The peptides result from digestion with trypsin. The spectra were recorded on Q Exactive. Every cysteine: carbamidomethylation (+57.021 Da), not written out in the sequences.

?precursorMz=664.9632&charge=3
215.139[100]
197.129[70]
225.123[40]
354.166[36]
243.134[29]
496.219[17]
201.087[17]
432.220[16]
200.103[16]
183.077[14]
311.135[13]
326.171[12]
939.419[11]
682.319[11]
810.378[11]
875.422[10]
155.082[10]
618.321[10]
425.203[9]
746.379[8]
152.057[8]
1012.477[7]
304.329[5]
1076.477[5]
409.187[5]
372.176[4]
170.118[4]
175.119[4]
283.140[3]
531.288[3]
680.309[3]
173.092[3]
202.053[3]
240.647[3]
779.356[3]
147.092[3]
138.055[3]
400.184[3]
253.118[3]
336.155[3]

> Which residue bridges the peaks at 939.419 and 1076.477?
The separation is 137.058, consistent with histidine (H) at residue mass 137.059.

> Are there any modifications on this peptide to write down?
Yes, record oxidation on M7 and oxidation on M16.

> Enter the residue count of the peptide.
Residue count: 17.

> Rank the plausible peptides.
ELEAQAM[Oxidation]QHEQSVSSM[Oxidation]R
ID confidence: 99%

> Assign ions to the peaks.
215.139 -> a2 | 225.123 -> b2-H2O | 354.166 -> b3-H2O | 243.134 -> b2 | 496.219 -> y4 | 201.087 -> int EA | 432.220 -> y4-CH4SO | 200.103 -> int AQ | 183.077 -> int EA-H2O | 939.419 -> y8 | 682.319 -> y6 | 810.378 -> y7 | 875.422 -> y8-CH4SO | 618.321 -> y6-CH4SO | 425.203 -> b4-H2O | 746.379 -> y7-CH4SO | 1012.477 -> y9-CH4SO | 1076.477 -> y9 | 409.187 -> y3 | 372.176 -> b3 | 175.119 -> y1 | 531.288 -> y5-CH4SO | 173.092 -> int EA-CO | 400.184 -> int EAQA

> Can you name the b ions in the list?
b2 and b3.

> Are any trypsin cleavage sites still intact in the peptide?
Zero.

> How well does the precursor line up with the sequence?
Against the calculated m/z of 664.9632, the error is 0.0 ppm.

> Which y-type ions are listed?
y1, y3, y4, y6, y7, y8 and y9.